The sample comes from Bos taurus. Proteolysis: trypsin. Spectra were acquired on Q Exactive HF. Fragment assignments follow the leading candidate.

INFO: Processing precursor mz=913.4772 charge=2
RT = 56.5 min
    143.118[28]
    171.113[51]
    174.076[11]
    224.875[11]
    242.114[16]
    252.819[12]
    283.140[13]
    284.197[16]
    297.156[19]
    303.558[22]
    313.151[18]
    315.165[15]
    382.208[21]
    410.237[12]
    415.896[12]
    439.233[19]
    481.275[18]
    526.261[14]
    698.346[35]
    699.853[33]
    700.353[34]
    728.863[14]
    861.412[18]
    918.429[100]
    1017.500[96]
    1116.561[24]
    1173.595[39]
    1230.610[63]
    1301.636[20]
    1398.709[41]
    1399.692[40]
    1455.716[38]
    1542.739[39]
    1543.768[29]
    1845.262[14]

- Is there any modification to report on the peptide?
  Negative.

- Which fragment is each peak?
  439.233 y3+, 698.346 y6+, 861.412 y7+, 918.429 y8+, 1017.500 y9+, 1116.561 y10+, 1173.595 y11+, 1230.610 y12+, 1301.636 y13+, 1398.709 y14+, 699.853 y14++, 1455.716 y15+, 1542.739 y16+, 171.113 b2+, 284.197 b3+, 410.237 b5-H2O+, 143.118 a2+, 242.114 int(SGP), 283.140 int(GPAG), 313.151 int(SGPA), 382.208 int(PAGGV), 481.275 int(PAGGVV), 700.353 y14++ isotope

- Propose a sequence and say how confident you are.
  1. AVLSGPAGGVVGYSATTYR	very high

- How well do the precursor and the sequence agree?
  +1.6 ppm, based on a calculated m/z of 913.4758.

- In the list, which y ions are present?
  y3, y6, y7, y8, y9, y10, y11, y12, y13, y14, y15 and y16.